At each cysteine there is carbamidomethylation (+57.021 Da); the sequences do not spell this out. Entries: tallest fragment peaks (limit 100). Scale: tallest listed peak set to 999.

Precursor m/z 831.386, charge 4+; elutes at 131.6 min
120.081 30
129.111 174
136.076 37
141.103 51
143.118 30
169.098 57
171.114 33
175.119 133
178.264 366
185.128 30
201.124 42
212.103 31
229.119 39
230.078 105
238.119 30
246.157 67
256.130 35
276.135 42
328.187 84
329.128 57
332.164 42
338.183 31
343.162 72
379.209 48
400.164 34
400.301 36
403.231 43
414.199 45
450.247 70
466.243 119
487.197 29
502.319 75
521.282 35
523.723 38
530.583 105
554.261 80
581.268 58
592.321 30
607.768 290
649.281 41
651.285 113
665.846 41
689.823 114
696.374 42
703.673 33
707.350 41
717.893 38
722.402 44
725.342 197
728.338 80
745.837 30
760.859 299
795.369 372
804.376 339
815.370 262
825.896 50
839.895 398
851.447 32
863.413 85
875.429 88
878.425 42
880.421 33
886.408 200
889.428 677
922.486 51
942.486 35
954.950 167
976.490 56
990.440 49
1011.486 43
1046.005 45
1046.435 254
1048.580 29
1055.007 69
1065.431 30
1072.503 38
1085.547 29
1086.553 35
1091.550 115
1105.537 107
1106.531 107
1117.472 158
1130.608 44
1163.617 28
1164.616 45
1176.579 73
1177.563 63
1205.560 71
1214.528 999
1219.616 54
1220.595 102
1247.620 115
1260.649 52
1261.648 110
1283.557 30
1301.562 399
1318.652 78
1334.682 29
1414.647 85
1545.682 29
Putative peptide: AVAHAAADAERDEAAASAVMLSPACASFDQYR
Confidence in the match: 99%
Not ruled out: none close
Molecular formula: C139H216N42O49S2; Calculated monoisotopic mass: 3321.5143 Da; Intensity explained: 67%; Bonds covered: 24 of 31; From protein: UDP-N-acetylmuramoylalanine--D-glutamate ligase (murD, Q2K6B9); Residues: 409-440; Protein's organism: Rhizobium etli; Order not fixed by the main ion series: A1-V2, A3-H4, A9-A14
Peak assignments:
120.081	F immonium
136.076	Y immonium
141.103	int PA-CO
143.118	a2+
169.098	int PA
171.114	b2+
175.119	y1+
201.124	int LS
238.119	int SPA-H2O
256.130	int SPA
329.128	int PAC
332.164	int MLS
338.183	y2+
343.162	int EAAA
379.209	b4+
400.164	int PACA
450.247	b5+
466.243	y3+
487.197	int PACAS
521.282	b6+
523.723	y8++
581.268	y4+
592.321	b7+
607.768	y10++
651.285	y11++
689.823	b14++
703.673	b22+++
707.350	b8+
725.342	b15++
728.338	y5+
760.859	b16++
795.369	b17-H2O++
804.376	b17++
815.370	y6+
839.895	b18++
880.421	b19-H2O++
886.408	y7+
889.428	b19++
954.950	b20++
1011.486	b21++
1046.005	b22-H2O++
1046.435	y8+
1055.007	b22++
1117.472	y9+
1214.528	y10+
1283.557	y11-H2O+
1301.562	y11+
1414.647	y12+
1545.682	y13+

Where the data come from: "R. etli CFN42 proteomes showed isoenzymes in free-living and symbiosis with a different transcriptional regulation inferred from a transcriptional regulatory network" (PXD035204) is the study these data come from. The sample under study is from Rhizobium etli CFN 42. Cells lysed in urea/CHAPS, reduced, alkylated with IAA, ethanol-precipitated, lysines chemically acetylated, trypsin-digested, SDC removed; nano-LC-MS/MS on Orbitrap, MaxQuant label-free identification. The sample: strain: CFN42; material: free-living cells; setting: free-living culture; time: 6 h growth; medium: minimal medium with ammonium chloride and succinate. The protein sample was treated with trypsin for digestion. Precursors were fragmented using HCD; instrument: LTQ.